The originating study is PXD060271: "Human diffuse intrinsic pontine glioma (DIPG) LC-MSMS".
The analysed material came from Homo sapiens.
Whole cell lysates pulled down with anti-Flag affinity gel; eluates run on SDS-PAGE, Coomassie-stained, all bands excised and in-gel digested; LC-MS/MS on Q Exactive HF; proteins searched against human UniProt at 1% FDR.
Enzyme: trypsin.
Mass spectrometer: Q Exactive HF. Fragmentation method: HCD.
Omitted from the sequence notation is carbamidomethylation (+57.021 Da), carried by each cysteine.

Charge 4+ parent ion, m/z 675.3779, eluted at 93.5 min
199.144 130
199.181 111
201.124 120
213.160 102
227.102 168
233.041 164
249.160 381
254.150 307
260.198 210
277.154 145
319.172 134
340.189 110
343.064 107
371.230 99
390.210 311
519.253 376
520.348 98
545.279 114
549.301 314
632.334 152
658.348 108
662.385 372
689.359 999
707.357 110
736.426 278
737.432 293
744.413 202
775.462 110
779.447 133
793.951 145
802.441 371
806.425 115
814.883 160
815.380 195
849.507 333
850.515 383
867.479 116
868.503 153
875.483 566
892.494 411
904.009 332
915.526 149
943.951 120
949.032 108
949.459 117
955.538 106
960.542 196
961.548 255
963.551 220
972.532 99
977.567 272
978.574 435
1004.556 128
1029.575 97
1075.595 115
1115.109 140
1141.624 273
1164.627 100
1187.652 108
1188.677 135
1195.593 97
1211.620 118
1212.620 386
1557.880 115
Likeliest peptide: ATVVVGDLHPLRDALPELLGLEAGSR 90%
Formula: C119H200N34O37 | Calculated mass: 2697.4814 Da | Precursor mass error: +0.4 ppm | Protein match: Ribosome biogenesis protein SLX9 homolog (SLX9, Q9NSI2) | Protein positions: 137-162 | Taxon: Homo sapiens | Measured neutral mass: 2697.482 Da
Annotated peaks: [(254.150, "b3-H2O"), (319.172, "y3"), (340.189, "int(LPE)"), (371.230, "b4"), (390.210, "y4"), (519.253, "y5"), (632.334, "y6"), (689.359, "y7"), (779.447, "b15^2"), (802.441, "y8"), (892.494, "b9"), (904.009, "y17^2"), (915.526, "y9"), (949.032, "b18^2"), (972.532, "y18^2"), (1115.109, "y21^2"), (1141.624, "y11"), (1164.627, "y22^2"), (1557.880, "b15")]